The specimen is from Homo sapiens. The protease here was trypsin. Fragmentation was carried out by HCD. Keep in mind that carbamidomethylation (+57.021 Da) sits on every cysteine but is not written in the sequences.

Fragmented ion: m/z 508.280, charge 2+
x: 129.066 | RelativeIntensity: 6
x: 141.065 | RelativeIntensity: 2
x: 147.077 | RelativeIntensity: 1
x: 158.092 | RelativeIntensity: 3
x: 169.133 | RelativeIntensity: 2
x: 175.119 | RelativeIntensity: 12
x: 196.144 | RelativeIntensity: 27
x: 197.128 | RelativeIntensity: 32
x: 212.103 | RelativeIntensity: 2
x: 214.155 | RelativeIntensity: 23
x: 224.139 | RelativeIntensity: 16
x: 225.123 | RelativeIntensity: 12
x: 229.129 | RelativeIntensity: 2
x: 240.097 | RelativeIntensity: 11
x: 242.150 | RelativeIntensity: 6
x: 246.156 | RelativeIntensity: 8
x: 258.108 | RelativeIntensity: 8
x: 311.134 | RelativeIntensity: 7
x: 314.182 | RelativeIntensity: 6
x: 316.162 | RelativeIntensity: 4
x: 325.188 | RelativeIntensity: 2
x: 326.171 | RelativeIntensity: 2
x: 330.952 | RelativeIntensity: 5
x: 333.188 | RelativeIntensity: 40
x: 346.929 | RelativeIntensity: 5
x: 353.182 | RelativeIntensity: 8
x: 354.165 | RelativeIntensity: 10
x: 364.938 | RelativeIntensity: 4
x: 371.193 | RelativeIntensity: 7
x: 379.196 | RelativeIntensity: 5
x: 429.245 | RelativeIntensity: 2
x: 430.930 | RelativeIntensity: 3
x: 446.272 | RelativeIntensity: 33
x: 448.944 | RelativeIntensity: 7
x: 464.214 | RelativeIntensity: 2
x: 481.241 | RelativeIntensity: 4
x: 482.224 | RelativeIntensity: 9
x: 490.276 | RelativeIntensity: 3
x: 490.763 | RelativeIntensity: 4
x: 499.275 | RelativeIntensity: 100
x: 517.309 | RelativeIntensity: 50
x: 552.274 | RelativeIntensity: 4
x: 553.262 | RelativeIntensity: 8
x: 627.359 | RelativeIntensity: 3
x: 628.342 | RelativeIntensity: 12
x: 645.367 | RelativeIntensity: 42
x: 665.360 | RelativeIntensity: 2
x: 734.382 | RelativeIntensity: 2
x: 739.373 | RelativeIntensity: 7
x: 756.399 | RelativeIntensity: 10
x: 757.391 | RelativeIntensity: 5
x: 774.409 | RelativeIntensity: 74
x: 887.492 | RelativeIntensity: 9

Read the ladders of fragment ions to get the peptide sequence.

The precursor ion at m/z 508.280 carries charge 2+, so its neutral mass is 1014.545 Da.

In the y series, reading runs from the C-terminus and begins at water plus a proton (19.018):
y1 175.119: +156.101 = R
y2 246.156: +71.037 = A
y3 333.188: +87.032 = S
y4 446.272: +113.084 = L/I
y5 517.309: +71.037 = A
y6 645.367: +128.058 = Q
y7 774.409: +129.042 = E
y8 887.492: +113.083 = L/I
Remainder from the last y ion to MH+: 128.06 = Q

b series | from N-terminus | start H+ (1.007):
b2 242.150: +241.143 = possibly L/I + Q (order not shown)
b3 371.193: +129.043 = E

Answer: the peptide is QLEQALSAR, with calculated mass 1014.546 Da. These steps cannot tell L from I.

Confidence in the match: secure, 99%
Fragment matches: 158.092 [y1-NH3] | 175.119 [y1] | 214.155 [a2] | 224.139 [b2-H2O] | 225.123 [b2-NH3] | 229.129 [y2-NH3] | 240.097 [internal EQ-H2O] | 242.150 [b2] | 246.156 [y2] | 258.108 [internal EQ] | 314.182 [y6-H2O^2] | 316.162 [y3-NH3] | 333.188 [y3] | 353.182 [b3-H2O] | 354.165 [b3-NH3] | 371.193 [b3] | 379.196 [y7-NH3^2] | 429.245 [y4-NH3] | 446.272 [y4] | 481.241 [b4-H2O] | 482.224 [b4-NH3] | 499.275 [prec-H2O^2] | 517.309 [y5] | 552.274 [b5-H2O] | 553.262 [b5-NH3] | 627.359 [y6-H2O] | 628.342 [y6-NH3] | 645.367 [y6] | 665.360 [b6-H2O] | 756.399 [y7-H2O] | 774.409 [y7] | 887.492 [y8]